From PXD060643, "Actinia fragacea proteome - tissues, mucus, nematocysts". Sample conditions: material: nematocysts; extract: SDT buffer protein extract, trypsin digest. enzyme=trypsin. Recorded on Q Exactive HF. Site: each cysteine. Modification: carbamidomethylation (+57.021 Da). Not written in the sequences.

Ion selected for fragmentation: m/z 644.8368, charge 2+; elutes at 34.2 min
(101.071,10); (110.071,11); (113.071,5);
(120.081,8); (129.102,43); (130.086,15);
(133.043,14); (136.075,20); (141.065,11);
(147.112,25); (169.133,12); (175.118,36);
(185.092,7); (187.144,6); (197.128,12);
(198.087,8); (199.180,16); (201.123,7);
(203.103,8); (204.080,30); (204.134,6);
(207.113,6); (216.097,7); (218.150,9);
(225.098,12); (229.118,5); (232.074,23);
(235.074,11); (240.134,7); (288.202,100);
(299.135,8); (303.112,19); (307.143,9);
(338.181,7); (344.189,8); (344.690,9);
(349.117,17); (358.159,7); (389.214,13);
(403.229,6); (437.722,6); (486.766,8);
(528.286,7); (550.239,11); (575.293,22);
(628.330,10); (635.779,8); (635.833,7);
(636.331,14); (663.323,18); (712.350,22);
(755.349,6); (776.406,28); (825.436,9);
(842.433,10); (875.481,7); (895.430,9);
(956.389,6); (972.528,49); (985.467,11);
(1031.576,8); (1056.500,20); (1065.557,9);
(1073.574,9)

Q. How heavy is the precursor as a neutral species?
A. It comes to 1287.659 Da, via (m/z − 1.00728) × 2.

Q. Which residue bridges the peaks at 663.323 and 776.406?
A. The spacing comes out at 113.083. That corresponds to leucine or isoleucine (L/I), residue mass 113.084.

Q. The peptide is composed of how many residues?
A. The peptide is 11 residues long.

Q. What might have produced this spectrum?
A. QSTPVLLQCSR
Confidence in the match: secure, 99%

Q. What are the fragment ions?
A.
175.118 y1
550.239 y4
663.323 y5
776.406 y6
875.481 y7
972.528 y8
486.766 y8²⁺
1073.574 y9
216.097 b2
528.286 y9-H2O²⁺
198.087 b2-H2O
299.135 b3-H2O
101.071 a1
635.833 precursor-H2O²⁺
133.043 Imm-C(cam)

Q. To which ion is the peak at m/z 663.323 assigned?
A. The peak at m/z 663.323 comes from y5, that is, the last 5 residues (LQCSR), charge 1+.